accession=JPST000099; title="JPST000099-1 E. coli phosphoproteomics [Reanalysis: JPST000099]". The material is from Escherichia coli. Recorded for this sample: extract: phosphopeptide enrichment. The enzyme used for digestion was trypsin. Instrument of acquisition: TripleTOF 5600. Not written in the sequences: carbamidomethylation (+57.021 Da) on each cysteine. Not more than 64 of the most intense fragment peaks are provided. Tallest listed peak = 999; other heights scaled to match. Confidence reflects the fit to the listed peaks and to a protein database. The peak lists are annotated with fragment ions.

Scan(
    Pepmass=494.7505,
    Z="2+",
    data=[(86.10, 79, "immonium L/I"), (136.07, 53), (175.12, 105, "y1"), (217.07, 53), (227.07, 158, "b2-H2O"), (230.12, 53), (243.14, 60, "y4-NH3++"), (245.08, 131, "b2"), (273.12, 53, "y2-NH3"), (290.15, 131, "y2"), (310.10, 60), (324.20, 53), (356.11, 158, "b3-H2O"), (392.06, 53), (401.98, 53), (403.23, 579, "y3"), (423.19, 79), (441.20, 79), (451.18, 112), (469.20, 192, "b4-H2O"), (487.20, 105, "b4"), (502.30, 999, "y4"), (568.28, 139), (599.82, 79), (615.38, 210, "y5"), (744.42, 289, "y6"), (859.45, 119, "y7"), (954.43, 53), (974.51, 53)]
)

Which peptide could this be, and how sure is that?
EDEIVIDR
Confidence: near certain, 99%
Lower-ranked matches: none in contention

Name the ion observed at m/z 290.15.
m/z 290.15 is assigned as y2, that is, the last 2 residues (DR), charge 1+.

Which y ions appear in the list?
y1, y2, y3, y4, y5, y6 and y7.

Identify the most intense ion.
m/z 502.30, ion y4, the last 4 residues (VIDR), charge 1+.

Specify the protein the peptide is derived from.
Phosphoenolpyruvate-protein phosphotransferase (ptsI, P08839), residues 21 to 28.